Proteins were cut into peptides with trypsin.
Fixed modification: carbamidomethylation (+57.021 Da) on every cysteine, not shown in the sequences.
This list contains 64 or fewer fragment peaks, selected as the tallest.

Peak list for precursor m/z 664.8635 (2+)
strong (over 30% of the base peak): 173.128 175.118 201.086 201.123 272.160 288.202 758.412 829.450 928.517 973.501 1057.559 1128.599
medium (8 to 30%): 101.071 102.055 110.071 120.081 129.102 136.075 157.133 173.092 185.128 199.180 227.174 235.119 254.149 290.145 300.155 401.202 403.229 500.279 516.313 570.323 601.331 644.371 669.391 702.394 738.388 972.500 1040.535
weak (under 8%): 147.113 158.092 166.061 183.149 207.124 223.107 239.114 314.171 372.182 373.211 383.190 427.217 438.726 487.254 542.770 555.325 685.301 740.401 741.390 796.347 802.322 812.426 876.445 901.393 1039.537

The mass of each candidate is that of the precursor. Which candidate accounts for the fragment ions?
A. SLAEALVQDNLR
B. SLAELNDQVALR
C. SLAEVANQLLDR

Selected: C, SLAEVANQLLDR. The number of matched b and y ions is 8 for A, 8 for B and 13 for C.

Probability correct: 99%
Labelled peaks: 175.118 y1, 290.145 y2, 403.229 y3, 516.313 y4, 644.371 y5, 758.412 y6, 829.450 y7, 928.517 y8, 1057.559 y9, 1128.599 y10, 201.123 b2, 272.160 b3, 401.202 b4, 158.092 y1-NH3, 740.401 y6-H2O, 741.390 y6-NH3, 812.426 y7-NH3, 1040.535 y9-NH3, 254.149 b3-H2O, 383.190 b4-H2O, 173.128 a2, 157.133 internal LA-CO, 173.092 internal AE-CO, 185.128 internal LA, 199.180 internal LL-CO, 201.086 internal AE, 227.174 internal LL, 300.155 internal AEV, 314.171 internal LAE, 101.071 imm Q, 102.055 imm E